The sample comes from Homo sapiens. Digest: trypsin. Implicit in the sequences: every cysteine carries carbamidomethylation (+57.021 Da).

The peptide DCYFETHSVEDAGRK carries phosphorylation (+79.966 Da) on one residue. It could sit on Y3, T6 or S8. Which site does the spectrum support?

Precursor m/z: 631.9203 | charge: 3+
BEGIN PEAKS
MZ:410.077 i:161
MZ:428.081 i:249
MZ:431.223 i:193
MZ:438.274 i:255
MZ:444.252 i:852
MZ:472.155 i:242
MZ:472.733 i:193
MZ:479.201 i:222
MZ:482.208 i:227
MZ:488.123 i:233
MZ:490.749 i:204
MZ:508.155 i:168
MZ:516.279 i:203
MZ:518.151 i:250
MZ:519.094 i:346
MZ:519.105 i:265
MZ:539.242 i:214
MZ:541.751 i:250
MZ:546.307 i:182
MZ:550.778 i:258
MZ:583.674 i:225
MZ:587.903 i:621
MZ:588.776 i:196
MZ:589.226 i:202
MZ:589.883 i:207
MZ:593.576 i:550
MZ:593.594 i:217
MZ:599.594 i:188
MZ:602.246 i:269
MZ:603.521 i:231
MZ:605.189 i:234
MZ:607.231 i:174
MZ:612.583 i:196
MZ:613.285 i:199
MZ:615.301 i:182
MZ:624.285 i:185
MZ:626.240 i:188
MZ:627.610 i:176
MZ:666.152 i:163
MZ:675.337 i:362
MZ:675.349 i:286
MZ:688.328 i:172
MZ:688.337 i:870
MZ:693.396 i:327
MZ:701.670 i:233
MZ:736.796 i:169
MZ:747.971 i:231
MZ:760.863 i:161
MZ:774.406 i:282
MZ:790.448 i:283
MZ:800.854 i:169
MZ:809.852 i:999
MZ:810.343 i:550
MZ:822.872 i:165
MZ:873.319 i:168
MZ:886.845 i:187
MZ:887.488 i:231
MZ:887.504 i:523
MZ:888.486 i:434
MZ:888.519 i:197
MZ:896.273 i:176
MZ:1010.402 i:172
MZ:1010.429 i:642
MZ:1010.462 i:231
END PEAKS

It sits on Y3: DCY(ph)FETHSVEDAGRK. Fits Y3, not T6: b3 at 519.094, b4 at 666.152 and y12^2+ at 688.337. For y8^2+ at 431.223, b3 at 519.094 and y12^2+ at 688.337, Y3 gives a match and placement on S8 gives none.

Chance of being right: 98%
Peak identities: 431.223 is y8^2+, 490.749 is y9-H2O^2+, 508.155 is b7-H2O^2+, 519.094 is b3, 546.307 is y5, 593.576 is y14^3+, 626.240 is parent-NH3^3+, 666.152 is b4, 675.337 is y6, 688.337 is y12^2+, 774.406 is y7, 800.854 is y13-H2O^2+, 809.852 is y13^2+